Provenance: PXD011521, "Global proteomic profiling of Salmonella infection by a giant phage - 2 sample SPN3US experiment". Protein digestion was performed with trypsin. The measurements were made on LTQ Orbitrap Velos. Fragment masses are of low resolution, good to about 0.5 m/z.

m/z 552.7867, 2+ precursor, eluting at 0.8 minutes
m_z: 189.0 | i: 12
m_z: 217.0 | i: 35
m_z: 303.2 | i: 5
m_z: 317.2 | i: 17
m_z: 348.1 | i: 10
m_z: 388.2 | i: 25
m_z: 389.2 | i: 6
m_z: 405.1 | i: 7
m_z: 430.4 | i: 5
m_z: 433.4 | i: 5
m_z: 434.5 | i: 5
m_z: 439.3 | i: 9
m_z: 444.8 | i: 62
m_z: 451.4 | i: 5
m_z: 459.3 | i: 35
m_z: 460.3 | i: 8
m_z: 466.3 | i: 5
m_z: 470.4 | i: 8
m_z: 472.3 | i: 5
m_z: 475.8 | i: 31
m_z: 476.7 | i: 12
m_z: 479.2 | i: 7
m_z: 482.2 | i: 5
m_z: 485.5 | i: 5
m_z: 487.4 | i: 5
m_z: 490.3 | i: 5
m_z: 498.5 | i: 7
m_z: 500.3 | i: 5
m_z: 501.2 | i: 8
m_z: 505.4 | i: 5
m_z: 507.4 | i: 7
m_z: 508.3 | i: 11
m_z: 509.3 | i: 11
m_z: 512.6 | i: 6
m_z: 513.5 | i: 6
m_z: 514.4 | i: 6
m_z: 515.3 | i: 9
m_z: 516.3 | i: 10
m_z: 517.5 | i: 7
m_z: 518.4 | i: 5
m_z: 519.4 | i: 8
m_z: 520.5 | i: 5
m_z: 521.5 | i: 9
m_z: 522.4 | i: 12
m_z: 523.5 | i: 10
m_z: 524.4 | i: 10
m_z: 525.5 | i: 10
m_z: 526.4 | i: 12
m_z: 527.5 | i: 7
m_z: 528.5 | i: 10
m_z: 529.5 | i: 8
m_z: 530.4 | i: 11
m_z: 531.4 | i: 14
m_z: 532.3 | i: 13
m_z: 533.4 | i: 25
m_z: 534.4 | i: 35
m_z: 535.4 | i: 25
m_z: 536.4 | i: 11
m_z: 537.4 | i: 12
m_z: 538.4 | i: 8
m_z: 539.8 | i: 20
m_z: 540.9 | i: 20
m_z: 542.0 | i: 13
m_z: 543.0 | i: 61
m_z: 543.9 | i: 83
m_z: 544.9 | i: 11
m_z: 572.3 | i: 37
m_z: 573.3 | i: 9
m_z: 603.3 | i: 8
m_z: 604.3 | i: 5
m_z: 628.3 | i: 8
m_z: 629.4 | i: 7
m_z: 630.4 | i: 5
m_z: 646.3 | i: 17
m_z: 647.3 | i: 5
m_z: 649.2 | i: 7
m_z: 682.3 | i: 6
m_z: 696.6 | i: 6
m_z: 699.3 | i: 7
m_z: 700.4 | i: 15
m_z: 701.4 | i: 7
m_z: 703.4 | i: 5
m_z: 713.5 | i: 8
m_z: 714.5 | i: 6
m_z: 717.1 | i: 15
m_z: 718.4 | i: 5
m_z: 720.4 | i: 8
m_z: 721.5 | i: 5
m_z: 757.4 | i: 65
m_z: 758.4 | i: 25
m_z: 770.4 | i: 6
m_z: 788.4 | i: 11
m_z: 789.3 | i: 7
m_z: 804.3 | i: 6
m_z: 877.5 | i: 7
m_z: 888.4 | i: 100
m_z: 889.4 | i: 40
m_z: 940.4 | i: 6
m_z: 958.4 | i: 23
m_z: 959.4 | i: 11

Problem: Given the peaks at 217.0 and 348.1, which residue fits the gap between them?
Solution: Gap of 131.1 observed, consistent with residue mass 131.0 for methionine (M).

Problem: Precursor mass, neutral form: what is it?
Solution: 1103.559 Da, the result of (m/z minus 1.00728) times 2.

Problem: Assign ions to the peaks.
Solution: 189.0 [a2], 217.0 [b2], 317.2 [y3], 348.1 [b3], 388.2 [y4], 389.2 [y4 M+1], 405.1 [b4], 444.8 [y9++], 459.3 [y5], 460.3 [y5 M+1], 543.9 [precursor-H2O++], 572.3 [y6], 573.3 [y6 M+1], 646.3 [b6], 647.3 [b6 M+1], 699.3 [b7-H2O], 700.4 [y7], 701.4 [y7 M+1], 717.1 [b7], 757.4 [y8], 758.4 [y8 M+1], 770.4 [b8-H2O], 788.4 [b8], 789.3 [b8 M+1], 888.4 [y9], 889.4 [y9 M+1], 940.4 [b10-H2O], 958.4 [b10], 959.4 [b10 M+1]

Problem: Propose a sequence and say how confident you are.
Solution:
* SEMGQLAAGLK, 0.99